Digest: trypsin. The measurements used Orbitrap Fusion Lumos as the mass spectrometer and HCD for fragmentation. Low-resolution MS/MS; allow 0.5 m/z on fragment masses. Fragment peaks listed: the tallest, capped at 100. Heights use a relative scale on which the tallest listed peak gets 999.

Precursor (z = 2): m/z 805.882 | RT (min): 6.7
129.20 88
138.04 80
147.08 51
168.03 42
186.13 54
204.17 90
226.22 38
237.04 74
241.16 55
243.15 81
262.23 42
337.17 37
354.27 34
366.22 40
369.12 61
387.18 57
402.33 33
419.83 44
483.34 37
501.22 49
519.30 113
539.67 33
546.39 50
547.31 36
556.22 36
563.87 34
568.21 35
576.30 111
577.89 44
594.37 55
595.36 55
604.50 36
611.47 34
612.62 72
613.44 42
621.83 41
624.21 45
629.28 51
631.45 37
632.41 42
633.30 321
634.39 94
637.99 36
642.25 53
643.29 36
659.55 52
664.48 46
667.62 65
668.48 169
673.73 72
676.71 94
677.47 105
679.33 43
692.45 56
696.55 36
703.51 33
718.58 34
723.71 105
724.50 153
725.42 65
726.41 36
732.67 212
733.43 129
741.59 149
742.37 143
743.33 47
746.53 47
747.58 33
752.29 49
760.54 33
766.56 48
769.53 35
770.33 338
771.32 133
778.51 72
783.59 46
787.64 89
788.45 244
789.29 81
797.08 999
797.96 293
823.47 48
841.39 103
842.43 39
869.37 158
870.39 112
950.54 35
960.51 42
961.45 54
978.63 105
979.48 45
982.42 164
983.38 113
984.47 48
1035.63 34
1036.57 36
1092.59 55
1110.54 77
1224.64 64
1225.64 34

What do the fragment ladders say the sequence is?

At charge 2+, a precursor m/z of 805.882 gives a neutral mass of 1609.749 Da.

The y-ion series, read from the C-terminus, with a start of 19.018 (water plus a proton):
y1 147.08: +128.06 = K/Q
y2 262.23: +115.15 = D
y4 519.30: +257.07 = a gap (could be A + W, or C(+57.02) + P, or E + K/Q, or R + T, in either order)
y5 576.30: +57.00 = G
y6 633.30: +57.00 = G
y7 770.33: +137.03 = H
y8 869.37: +99.04 = V
y9 982.42: +113.05 = L/I
y10 1110.54: +128.12 = K/Q
y11 1224.64: +114.10 = N
Delta mass, final y ion to intact peptide (MH+): 386.12 = a stretch that the mass alone does not identify

b series, N-terminal end first, starting from the mass of a proton (1.007):
b(n) 387.18: +386.17 = a stretch that the mass alone does not identify
b(n) 629.28: +242.10 = a gap (could be E + L/I, or K/Q + N, in either order)
b(n) 742.37: +113.09 = L/I
b(n) 841.39: +99.02 = V
b(n) 978.63: +137.24 = H
b(n) 1035.63: +57.00 = G

What the steps support is <386.17>N(K/Q)LVHGG<257.07>D(K/Q); they leave the rest open. Leu and Ile weigh the same, so both are written L.

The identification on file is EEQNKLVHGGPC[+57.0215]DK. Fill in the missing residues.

EEQ accounts for the 386.17 gap (calc. 386.144).
PC[+57.0215] accounts for the 257.07 gap (calc. 257.083).
Total: 1609.752 Da calculated, 1609.749 Da from the precursor.

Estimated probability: 99%
Matched peaks: 147.08 y(1), 262.23 y(2), 519.30 y(4), 576.30 y(5), 633.30 y(6), 770.33 y(7), 869.37 y(8), 982.42 y(9), 1110.54 y(10), 1224.64 y(11), 676.71 y(12)(2+), 741.59 y(13)(2+), 387.18 b(3), 629.28 b(5), 742.37 b(6), 841.39 b(7), 978.63 b(8), 1035.63 b(9), 129.20 y(1)-H2O, 752.29 y(7)-H2O, 241.16 b(2)-H2O, 369.12 b(3)-H2O, 823.47 b(7)-H2O, 960.51 b(8)-H2O, 961.45 b(8)-NH3, 950.54 a(8), 724.50 b(6)-H2O or b(13)-NH3(2+), 797.08 p-H2O(2+), 634.39 y(6)+i, 743.33 b(6)+i, 771.32 y(7)+i, 842.43 b(7)+i, 870.39 y(8)+i, 979.48 b(8)+i, 983.38 y(9)+i, 1225.64 y(11)+i